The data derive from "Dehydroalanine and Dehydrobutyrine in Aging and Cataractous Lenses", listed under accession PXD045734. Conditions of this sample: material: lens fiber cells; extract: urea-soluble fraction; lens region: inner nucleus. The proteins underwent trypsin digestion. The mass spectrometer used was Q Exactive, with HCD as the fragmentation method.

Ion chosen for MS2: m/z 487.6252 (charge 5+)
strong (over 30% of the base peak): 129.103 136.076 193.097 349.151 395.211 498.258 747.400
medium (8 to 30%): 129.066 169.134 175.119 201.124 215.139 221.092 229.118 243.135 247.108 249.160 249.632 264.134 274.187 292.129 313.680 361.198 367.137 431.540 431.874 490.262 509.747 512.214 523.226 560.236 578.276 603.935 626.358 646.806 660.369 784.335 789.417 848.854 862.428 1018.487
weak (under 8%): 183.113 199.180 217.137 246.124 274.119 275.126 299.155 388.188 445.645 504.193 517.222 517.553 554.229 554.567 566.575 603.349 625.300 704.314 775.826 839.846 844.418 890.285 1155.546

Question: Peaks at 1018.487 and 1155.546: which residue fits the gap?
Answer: Gap: 137.059 | Match: histidine (H) | Residue mass: 137.059

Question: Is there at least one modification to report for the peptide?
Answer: Yes; carbamidomethylation on C8.

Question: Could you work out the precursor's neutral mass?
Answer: 2433.090 Da, which is the difference m/z − 1.00728 multiplied by 5.

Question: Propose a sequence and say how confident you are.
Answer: GYQYILEC[Carbamidomethyl]DHHGGDYKHWR
Confidence: 99%

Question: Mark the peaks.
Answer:
175.119 → y1
361.198 → y2
498.258 → y3
249.632 → y3^2
626.358 → y4
313.680 → y4^2
789.417 → y5
395.211 → y5^2
1018.487 → y8
509.747 → y8^2
1155.546 → y9
578.276 → y9^2
646.806 → y10^2
431.540 → y10^3
704.314 → y11^2
784.335 → y12^2
523.226 → y12^3
848.854 → y13^2
603.935 → y14^3
221.092 → b2
349.151 → b3
512.214 → b4
625.300 → b5
775.826 → y12-17^2
839.846 → y13-18^2
193.097 → a2
215.139 → int LE-28
243.135 → int LE
264.134 → int YQ-28
275.126 → int HH
292.129 → int YQ
367.137 → int HGGD
136.076 → Imm-Y
431.874 → y10^3 iso1

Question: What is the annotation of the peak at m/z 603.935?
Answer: m/z 603.935 = y14^3; the last 14 residues (LECDHHGGDYKHWR), charge 3+.

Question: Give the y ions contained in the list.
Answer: y1, y2, y3, y4, y5, y8, y9, y10, y11, y12, y13 and y14.

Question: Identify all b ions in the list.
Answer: b2, b3, b4 and b5.